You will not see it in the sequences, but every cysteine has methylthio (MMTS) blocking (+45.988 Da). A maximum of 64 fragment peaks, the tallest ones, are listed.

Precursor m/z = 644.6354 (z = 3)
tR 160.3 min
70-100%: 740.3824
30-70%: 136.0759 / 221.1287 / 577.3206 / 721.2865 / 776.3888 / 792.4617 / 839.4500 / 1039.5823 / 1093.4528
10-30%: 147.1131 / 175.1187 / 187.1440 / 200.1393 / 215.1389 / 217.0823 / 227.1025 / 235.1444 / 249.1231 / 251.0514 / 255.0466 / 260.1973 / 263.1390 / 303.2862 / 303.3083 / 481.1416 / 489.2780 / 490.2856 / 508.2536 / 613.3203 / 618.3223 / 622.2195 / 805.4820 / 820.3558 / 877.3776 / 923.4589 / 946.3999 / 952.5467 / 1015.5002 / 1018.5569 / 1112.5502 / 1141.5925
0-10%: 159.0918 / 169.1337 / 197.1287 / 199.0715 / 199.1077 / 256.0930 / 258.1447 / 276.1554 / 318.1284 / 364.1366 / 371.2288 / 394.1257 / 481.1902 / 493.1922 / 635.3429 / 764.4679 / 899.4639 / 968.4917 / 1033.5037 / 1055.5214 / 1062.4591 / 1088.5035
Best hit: VPFCPMVGSEVYSTEIK
Confidence: 0.99
Lower-ranked matches: none close
PTMs: only the fixed ones
Elemental formula: C86H134N18O26S3
Calculated monoisotopic mass: 1930.8879 Da
Precursor error: -1.8 ppm
Backbone bonds with an ion: 12 of 16
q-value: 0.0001
From protein: RuvB-like 1 (Ruvbl1, P60122)
Location: 91-107
Measured neutral mass: 1930.884 Da
Residues whose order the peaks leave open: V1-P2, F3-C4, P5-M6, T14-E15
Peak assignments:
136.0759: immonium Y
147.1131: y1
169.1337: a2
197.1287: b2
199.0715: internal SE-H2O
217.0823: internal SE
235.1444: internal VY-CO
260.1973: y2
263.1390: internal VY
318.1284: internal STE
371.2288: y3-H2O
394.1257: internal PFC
481.1902: internal YSTE
490.2856: y4
493.1922: b4
577.3206: y5
622.2195: internal PFCPM
721.2865: b6
740.3824: y6
820.3558: b7
839.4500: y7
877.3776: b8
946.3999: b9-H2O
968.4917: y8
1055.5214: y9
1093.4528: b10
1112.5502: y10

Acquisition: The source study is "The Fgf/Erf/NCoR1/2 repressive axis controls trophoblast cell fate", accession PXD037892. The sample analysed here came from Mus musculus. The sample: strain: TSGFP trophoblast stem cell line; material: trophoblast stem cells; genotype: Tbl1x-3xFlag overexpression; treatment: PD0325901; dose: 3 µM; extract: anti-FLAG co-immunoprecipitation of nuclear extract, on-bead digest; method: Q Exactive HF. Peptides were produced with trypsin as the protease. Fragmentation method: HCD.